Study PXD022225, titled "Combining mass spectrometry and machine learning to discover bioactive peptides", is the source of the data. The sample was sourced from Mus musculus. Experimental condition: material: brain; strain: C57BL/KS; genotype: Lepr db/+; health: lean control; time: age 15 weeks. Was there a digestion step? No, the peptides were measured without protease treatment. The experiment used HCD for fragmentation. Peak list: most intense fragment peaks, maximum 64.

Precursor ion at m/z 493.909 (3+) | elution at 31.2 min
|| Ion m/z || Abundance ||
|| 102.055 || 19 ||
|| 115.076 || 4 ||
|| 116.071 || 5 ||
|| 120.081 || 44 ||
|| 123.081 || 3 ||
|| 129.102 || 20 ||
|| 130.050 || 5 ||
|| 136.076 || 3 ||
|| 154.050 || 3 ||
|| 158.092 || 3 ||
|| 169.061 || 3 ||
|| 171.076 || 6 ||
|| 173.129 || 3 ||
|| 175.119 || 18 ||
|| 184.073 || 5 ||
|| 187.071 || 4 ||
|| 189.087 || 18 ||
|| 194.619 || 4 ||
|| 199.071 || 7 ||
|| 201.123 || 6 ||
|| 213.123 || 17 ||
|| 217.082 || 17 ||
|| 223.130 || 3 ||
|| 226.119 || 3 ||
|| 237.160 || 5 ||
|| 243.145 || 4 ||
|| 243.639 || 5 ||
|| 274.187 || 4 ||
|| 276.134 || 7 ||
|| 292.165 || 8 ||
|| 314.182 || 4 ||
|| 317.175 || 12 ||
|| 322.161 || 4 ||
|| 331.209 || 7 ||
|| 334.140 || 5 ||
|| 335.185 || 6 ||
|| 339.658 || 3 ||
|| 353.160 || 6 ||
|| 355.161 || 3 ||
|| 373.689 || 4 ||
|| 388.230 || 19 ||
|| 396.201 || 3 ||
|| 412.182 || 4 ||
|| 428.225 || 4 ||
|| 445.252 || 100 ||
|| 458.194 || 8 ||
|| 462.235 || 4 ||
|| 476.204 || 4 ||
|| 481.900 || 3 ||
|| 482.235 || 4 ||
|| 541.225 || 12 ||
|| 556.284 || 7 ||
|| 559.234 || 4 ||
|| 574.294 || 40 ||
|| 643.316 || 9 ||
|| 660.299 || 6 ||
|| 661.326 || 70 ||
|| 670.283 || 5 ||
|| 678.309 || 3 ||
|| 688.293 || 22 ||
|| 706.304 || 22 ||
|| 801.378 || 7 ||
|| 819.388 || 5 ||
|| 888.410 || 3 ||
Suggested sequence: EDKGEFLSEGGGVR
Match probability: 99%
Modifications: none
Theoretical neutral mass: 1478.7001 Da
Matched intensity: 72%
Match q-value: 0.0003
Protein match: Fibrinogen alpha chain (Fga, E9PV24)
Location: 23-36
Species: Mus musculus
Precursor neutral mass: 1478.705 Da
Residues the ladder does not order: E1-E5
Labelled peaks: 175.119 is y1; 274.187 is y2; 331.209 is y3; 388.230 is y4; 194.619 is y4 2+; 445.252 is y5; 223.130 is y5 2+; 574.294 is y6; 661.326 is y7; 559.234 is b5; 706.304 is b6; 819.388 is b7; 158.092 is y1-NH3; 314.182 is y3-NH3; 428.225 is y5-NH3; 556.284 is y6-H2O; 643.316 is y7-H2O; 322.161 is y7-H2O 2+; 355.161 is b3-H2O; 412.182 is b4-H2O; 541.225 is b5-H2O; 688.293 is b6-H2O; 801.378 is b7-H2O; 888.410 is b8-H2O; 102.055 is a1; 217.082 is a2; 678.309 is a6; 169.061 is int(GE-H2O); 173.129 is int(LS-CO); 187.071 is int(GE); 201.123 is int(LS); 334.140 is int(GEF); 462.235 is int(KGEF); 120.081 is Imm-F